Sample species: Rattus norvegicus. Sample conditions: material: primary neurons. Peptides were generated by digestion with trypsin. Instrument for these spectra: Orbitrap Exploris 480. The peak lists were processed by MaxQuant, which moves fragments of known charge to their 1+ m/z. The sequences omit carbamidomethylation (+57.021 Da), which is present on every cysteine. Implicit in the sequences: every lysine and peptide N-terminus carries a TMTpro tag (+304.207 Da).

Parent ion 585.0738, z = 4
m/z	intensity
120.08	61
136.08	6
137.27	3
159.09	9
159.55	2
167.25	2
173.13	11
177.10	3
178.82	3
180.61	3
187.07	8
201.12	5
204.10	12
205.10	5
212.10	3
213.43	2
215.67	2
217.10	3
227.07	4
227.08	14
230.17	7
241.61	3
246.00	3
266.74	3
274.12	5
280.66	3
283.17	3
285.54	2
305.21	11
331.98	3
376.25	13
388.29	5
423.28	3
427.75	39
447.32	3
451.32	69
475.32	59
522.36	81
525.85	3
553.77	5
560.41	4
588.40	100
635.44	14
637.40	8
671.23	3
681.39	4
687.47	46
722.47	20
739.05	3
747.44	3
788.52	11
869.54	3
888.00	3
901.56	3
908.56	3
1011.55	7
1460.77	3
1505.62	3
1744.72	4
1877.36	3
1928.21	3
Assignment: AVLVTGCDSGFGFSLAK
Confidence: high
Calculated monoisotopic mass: 2336.2695 Da | Matched intensity: 71% | Cleavages seen: 10 of 16 | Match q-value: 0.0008 | Source protein: D-beta-hydroxybutyrate dehydrogenase, mitochondrial (Bdh1, P29147) | Position in protein: 57-73 | Taxon: Rattus norvegicus | Order not fixed by the main ion series: G6-G12
Fragment ions: imm. F = 120.08 | VT-CO internal = 173.13 | GF-CO internal = 177.10 | VT internal = 201.12 | GF internal = 205.10 | cleaved tag = 305.21 | b1 = 376.25 | a2 = 447.32 | y1 = 451.32 | b2 = 475.32 | y2 = 522.36 | a3 = 560.41 | b3 = 588.40 | y3 = 635.44 | b4 = 687.47 | y4 = 722.47 | b5 = 788.52 | y5 = 869.54 | y6-H2O = 908.56